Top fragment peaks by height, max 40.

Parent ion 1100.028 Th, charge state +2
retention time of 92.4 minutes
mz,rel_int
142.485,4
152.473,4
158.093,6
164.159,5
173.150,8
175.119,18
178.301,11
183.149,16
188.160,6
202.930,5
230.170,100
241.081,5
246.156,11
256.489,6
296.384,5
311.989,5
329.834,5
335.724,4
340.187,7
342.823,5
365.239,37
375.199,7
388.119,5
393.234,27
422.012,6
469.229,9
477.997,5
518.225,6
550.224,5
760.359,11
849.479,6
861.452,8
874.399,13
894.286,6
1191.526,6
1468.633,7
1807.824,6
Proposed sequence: (tmt)-YPLEEFTTDNQQEEAR, confident
Mods: a TMT 6/10/11-plex tag on the N-terminus; Elemental formula: C92[13C]4H144N23[15N]O35; Intensity explained: 66%; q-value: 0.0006; Protein: 4-aminobutyrate aminotransferase, mitochondrial (Abat, P61922); Observed mass: 2198.041 Da; Order not fixed by the main ion series: P2-E5, T7-D9, Q11-E13
Ions assigned: y1-NH3 = 158.093, y1 = 175.119, tag ion = 230.170, y2 = 246.156, internal-PLE = 340.187, a1 = 365.239, y3 = 375.199, b1 = 393.234, internal-PLEE = 469.229, y6 = 760.359, b5 = 861.452, y7 = 874.399, y10 = 1191.526, b13-NH3 = 1807.824

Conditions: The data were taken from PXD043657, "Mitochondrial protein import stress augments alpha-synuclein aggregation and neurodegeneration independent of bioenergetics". The biological material was derived from Mus musculus. Experimental condition: material: spinal cord, Triton X-100 insoluble fraction; extract: 0.5% Triton X-100 insoluble fraction. Enzyme used for proteolysis: trypsin. The instrument was Orbitrap Fusion Lumos.